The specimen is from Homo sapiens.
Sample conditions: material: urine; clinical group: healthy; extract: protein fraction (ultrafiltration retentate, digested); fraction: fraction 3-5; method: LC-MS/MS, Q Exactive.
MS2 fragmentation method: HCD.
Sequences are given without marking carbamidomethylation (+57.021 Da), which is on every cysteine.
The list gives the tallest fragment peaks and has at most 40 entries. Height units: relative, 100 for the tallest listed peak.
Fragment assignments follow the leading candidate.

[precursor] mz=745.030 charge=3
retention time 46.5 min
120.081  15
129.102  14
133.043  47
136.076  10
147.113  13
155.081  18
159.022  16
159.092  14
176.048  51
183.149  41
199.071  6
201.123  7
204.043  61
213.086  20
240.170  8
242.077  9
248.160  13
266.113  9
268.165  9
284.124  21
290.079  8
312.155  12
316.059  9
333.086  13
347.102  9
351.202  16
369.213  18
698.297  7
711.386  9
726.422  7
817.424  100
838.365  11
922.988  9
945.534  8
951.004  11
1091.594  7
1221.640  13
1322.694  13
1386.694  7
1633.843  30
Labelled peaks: 147.11 [y1], 248.16 [y2], 945.53 [y8], 1221.64 [y10], 1322.69 [y11], 711.39 [y12 2+], 1633.84 [y14], 817.42 [y14 2+], 951.00 [y17 2+], 204.04 [b1], 333.09 [b2], 129.10 [y1-H2O], 176.05 [a1], 155.08 [internal GP], 201.12 [internal VT], 213.09 [internal PD], 266.11 [internal EGP-H2O], 268.17 [internal GPI], 284.12 [internal EGP], 312.16 [internal PDV], 120.08 [F immonium], 133.04 [C(cam) immonium]
Best candidate: (+43.01)-CEGPIPDVTFELLREGETK
Conf.: confident
Elemental formula: C96H153N25O34S
Calculated monoisotopic mass: 2232.0732 Da
Intensity explained: 70%
Protein's organism: Homo sapiens
Stretches of unproven order: G3-I5, P6-D7, F10-E11, L12-E17